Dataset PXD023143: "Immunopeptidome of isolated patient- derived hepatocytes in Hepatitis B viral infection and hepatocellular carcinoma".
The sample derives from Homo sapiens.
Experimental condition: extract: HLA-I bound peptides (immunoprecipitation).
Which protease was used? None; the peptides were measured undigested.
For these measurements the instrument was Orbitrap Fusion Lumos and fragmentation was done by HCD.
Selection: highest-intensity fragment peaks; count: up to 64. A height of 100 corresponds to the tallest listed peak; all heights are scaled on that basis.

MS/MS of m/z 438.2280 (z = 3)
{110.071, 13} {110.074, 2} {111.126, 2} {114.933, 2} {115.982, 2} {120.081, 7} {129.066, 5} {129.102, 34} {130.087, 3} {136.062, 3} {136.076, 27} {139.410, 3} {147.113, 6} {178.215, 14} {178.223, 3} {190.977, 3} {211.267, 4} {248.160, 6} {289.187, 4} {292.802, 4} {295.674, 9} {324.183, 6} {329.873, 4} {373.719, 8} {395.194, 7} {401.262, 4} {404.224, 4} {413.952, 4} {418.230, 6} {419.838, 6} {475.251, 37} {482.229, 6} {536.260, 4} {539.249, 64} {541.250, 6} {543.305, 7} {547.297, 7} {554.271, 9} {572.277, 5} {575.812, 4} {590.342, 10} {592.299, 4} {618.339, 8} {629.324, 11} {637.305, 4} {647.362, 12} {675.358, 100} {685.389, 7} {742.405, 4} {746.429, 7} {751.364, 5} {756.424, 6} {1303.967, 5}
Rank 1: YLRGGAGVGSM(ox)TK
Reliability: near certain
Modifications: oxidation on M11 | Elemental formula: C55H93N17O18S | Calculated mass: 1311.6605 Da | Precursor error: +1.3 ppm | Matched intensity: 64% | Bonds covered: 8 of 12 | Source protein: Small ribosomal subunit protein eS19 (RPS19, P39019) | Residues: 65-77 | Observed mass: 1311.662 Da | Order not fixed by the main ion series: Y1-G5
Peak assignments:
- GA internal, 129.066
- y1-H2O, 129.102
- y1-NH3, 130.087
- immonium Y, 136.076
- y1, 147.113
- y2, 248.160
- y3, 395.194
- y4-CH4SO, 418.230
- y5-CH4SO, 475.251
- y4, 482.229
- y5, 539.249
- b5, 547.297
- a6, 590.342
- b6, 618.339
- a7, 647.362
- b7, 675.358
- b8-H2O, 756.424